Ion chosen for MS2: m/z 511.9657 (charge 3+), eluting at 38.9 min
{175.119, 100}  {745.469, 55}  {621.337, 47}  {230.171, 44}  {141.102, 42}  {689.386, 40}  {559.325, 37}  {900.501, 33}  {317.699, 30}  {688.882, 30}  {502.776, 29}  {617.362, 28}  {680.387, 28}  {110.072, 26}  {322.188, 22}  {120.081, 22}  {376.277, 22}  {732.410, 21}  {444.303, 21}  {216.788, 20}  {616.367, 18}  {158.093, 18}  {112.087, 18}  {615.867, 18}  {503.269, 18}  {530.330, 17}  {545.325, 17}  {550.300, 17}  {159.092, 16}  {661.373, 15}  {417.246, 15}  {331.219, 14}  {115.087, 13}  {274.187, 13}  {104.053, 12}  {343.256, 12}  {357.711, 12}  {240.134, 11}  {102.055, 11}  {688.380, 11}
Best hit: (tmt)-TFRPAAMLIER (secure, 99%)
Chemical formula: C66[13C]4H117N18[15N]O17S
Matched intensity: 55%
Bonds covered: 8 of 10
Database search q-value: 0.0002
Neutral mass: 1532.875 Da
Peak labels:
{175.119, 100} [y1]  {745.469, 55} [?]  {621.337, 47} [?]  {230.171, 44} [whole tag]  {141.102, 42} [?]  {689.386, 40} [?]  {559.325, 37} [b8^2]  {900.501, 33} [y8]  {317.699, 30} [b3^2]  {688.882, 30} [?]  {502.776, 29} [?]  {617.362, 28} [b3-NH3]  {680.387, 28} [b10^2]  {110.072, 26} [?]  {322.188, 22} [y5-H2O^2]  {120.081, 22} [F immonium]  {376.277, 22} [?]  {732.410, 21} [y6]  {444.303, 21} [?]  {216.788, 20} [?]  {616.367, 18} [b9^2 13C]  {158.093, 18} [y1-NH3]  {112.087, 18} [R-NH3 immonium]  {615.867, 18} [b9^2]  {503.269, 18} [?]  {530.330, 17} [y4]  {545.325, 17} [?]  {550.300, 17} [?]  {159.092, 16} [?]  {661.373, 15} [y5]  {417.246, 15} [y3]  {331.219, 14} [b1]  {115.087, 13} [?]  {274.187, 13} [?]  {104.053, 12} [M immonium]  {343.256, 12} [?]  {357.711, 12} [b4-NH3^2]  {240.134, 11} [internal-PAA]  {102.055, 11} [E immonium]  {688.380, 11} [?]

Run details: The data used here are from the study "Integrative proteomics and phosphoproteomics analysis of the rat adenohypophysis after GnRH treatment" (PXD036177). The sample analysed here came from Rattus norvegicus. Experimental condition: material: adenohypophysis; multiplexed conditions: negative control and GnRH (gonadorelin) treated. The digesting enzyme was trypsin. The spectra come from Q Exactive HF, and fragmentation was by HCD.